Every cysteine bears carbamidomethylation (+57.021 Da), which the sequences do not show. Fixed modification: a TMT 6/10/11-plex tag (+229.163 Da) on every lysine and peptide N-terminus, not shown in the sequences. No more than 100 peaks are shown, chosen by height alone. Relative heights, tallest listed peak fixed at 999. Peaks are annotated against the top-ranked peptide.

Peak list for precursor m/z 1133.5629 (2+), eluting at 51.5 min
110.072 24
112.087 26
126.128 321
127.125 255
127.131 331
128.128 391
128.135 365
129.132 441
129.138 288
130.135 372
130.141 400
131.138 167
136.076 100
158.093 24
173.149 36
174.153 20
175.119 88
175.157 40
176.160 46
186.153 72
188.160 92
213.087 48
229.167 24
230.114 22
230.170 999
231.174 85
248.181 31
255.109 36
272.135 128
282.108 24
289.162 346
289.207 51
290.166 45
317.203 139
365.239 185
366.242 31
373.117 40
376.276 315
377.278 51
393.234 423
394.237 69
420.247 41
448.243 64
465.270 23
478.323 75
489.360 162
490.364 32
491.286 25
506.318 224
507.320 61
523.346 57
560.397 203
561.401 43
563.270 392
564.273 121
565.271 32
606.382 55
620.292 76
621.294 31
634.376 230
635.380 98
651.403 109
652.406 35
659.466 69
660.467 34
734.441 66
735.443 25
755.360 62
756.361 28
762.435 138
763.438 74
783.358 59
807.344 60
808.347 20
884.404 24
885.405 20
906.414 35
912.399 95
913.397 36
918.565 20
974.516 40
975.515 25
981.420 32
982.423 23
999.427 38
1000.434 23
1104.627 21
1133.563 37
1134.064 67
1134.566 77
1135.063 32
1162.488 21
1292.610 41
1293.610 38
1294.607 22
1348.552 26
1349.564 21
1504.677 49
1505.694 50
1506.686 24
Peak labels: reporter = 126.13, reporter = 127.13, reporter = 127.13, reporter = 128.13, reporter = 128.14, reporter = 129.13, reporter = 129.14, reporter = 130.14, reporter = 130.14, reporter = 131.14, Imm-Y = 136.08, intact tag = 230.17, intact tag M+1 = 231.17, a1 = 289.21, b1 = 317.20, y1 = 376.28, y1 M+1 = 377.28, a2 = 420.25, b2 = 448.24, y2 = 489.36, y2 M+1 = 490.36, y3 = 560.40, y3 M+1 = 561.40, b3 = 563.27, b3 M+1 = 564.27, b4 = 620.29, b4 M+1 = 621.29, y4 = 659.47, y4 M+1 = 660.47, a5 = 755.36, a5 M+1 = 756.36, b5 = 783.36, a6 = 884.40, a6 M+1 = 885.41, b6 = 912.40, b6 M+1 = 913.40, y6 = 918.57, b7-H2O = 981.42, b7-H2O M+1 = 982.42, b7 = 999.43, b7 M+1 = 1000.43, y8 = 1104.63, prec^2+ = 1133.56, prec^2+ M+1 = 1134.06, prec^2+ M+2 = 1134.57, prec^2+ M+3 = 1135.06, b8 = 1162.49, b10 = 1348.55, b10 M+1 = 1349.56
Peptide call: SMDGYESYGECVVALK, confident, 99%
Elemental formula: C93[13C]8H158N20[15N]2O32S2; Theoretical neutral mass: 2265.1063 Da; Backbone bonds with an ion: 13 of 15; Taxon: Mus musculus

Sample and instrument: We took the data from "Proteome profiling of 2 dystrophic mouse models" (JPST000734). Species sampled: Mus musculus. Experimental condition: strain: C57BL/6 background; material: tibialis anterior muscle; health: mixed: healthy and Duchenne muscular dystrophy models; multiplexed genotypes: wild type, mdx, mdx52 (3 mice each); fraction: IEF fraction 23. Proteolysis: trypsin. Acquisition details: instrument Q Exactive, fragmentation HCD.